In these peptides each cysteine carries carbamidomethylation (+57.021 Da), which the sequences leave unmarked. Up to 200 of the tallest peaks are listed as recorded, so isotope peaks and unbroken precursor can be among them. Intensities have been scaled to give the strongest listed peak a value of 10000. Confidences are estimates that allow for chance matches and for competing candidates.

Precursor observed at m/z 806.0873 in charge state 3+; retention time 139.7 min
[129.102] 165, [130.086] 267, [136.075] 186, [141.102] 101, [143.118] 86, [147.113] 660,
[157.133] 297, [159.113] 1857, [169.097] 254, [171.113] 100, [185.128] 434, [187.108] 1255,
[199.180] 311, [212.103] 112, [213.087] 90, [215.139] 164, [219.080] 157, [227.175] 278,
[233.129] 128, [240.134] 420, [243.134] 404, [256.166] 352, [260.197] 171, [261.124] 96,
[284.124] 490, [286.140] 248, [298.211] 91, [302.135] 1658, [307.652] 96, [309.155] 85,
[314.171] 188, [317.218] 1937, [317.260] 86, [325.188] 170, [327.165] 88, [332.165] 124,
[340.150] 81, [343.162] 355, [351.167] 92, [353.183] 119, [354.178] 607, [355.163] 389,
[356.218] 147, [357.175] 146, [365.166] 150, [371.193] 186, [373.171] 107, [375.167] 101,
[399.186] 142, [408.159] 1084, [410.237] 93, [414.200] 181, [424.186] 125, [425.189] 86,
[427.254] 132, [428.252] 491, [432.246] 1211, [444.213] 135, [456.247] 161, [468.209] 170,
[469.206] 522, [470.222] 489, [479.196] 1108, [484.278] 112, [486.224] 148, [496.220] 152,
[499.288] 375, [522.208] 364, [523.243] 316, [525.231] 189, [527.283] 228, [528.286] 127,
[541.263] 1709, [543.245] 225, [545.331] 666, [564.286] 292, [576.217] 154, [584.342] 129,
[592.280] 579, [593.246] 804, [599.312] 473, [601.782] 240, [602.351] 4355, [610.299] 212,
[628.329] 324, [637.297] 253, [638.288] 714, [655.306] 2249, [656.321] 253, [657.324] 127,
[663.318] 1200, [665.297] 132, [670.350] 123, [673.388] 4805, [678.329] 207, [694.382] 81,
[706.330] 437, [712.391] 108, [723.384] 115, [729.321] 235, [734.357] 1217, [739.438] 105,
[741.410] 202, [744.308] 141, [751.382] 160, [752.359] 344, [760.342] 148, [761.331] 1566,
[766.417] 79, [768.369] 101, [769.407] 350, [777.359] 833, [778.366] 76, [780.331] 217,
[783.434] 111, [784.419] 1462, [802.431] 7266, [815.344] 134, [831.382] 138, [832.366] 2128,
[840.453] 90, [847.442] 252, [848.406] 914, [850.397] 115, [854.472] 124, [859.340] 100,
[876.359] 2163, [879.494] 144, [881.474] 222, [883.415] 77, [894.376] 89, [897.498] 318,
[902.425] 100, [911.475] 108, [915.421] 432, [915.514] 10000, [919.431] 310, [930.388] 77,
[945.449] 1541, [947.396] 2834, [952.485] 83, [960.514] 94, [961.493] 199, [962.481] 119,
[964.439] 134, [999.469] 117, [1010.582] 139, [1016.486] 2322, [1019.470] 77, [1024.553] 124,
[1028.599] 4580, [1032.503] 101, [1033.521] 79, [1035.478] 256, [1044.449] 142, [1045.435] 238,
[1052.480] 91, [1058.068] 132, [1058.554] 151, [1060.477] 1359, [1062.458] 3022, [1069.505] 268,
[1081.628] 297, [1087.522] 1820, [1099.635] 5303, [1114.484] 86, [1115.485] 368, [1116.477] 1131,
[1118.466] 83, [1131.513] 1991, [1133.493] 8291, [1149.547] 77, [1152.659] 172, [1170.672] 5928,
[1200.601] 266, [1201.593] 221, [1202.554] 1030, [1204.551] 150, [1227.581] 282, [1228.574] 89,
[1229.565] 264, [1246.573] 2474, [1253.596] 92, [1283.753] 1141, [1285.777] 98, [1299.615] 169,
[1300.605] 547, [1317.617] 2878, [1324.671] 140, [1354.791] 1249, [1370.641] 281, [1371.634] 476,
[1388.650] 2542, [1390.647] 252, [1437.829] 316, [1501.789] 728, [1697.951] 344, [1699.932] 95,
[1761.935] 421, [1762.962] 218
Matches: {"SVDPAANPYM(+15.99)ALAAILEAGLDGIK": "99%"}
Modified residues: oxidation on M10
Share of listed intensity explained: 70%
Residues whose order the peaks leave open: S1-V2
Peak annotations:
ion	m/z
y1-H2O	129.102
y1-NH3	130.086
imm(Y)	136.075
int(GL-CO)	143.118
y1	147.113
int(AL-CO)	157.133
y3^2	159.113
b2-H2O	169.097
int(GL)	171.113
int(AL)	185.128
b2	187.108
int(IL-CO)	199.180
int(NP)	212.103
int(DP)	213.087
int(LE-CO)	215.139
int(M(+15.99)A)	219.080
int(IL)	227.175
int(PY-CO)	233.129
int(PAA)	240.134
int(LE)	243.134
int(ALA)	256.166
y2	260.197
int(PY)	261.124
b3-H2O	284.124
int(GLD)	286.140
int(AIL)	298.211
b3	302.135
int(LEA)	314.171
y3	317.218
int(M(+15.99)AL)	332.165
int(GLDG)	343.162
int(PAAN)	354.178
int(DPAA)	355.163
int(ILE)	356.218
int(AGLD)	357.175
a4	371.193
int(NPY)	375.167
b4	399.186
int(PYM(+15.99))	408.159
int(AILE)	427.254
y4	432.246
b5	470.222
int(PYM(+15.99)A)	479.196
b6	541.263
y5	545.331
y6-H2O	584.342
int(PYM(+15.99)AL)	592.280
y6	602.351
b7-H2O	637.297
b7	655.306
int(PYM(+15.99)ALA)	663.318
y7	673.388
b8	752.359
y8-H2O	784.419
y8	802.431
y17^2	881.474
y9-H2O	897.498
b9	915.421
y9	915.514
y10-H2O	1010.582
y10	1028.599
b10-H2O	1044.449
b10-NH3	1045.435
y21^2	1058.068
b10	1062.458
y11-H2O	1081.628
y11	1099.635
b11-H2O	1115.485
b11-NH3	1116.477
b11	1133.493
y12-H2O	1152.659
y12	1170.672
b12	1246.573
y13	1283.753
b13-H2O	1299.615
b13	1317.617
y14	1354.791
b14-H2O	1370.641
b14-NH3	1371.634
b14	1388.650
y15-CH4SO	1437.829
y17-CH4SO	1697.951
y17	1761.935

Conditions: The sample analysed here came from Staphylococcus aureus. Proteins were proteolysed with trypsin. The measurements were made on Orbitrap Fusion Lumos.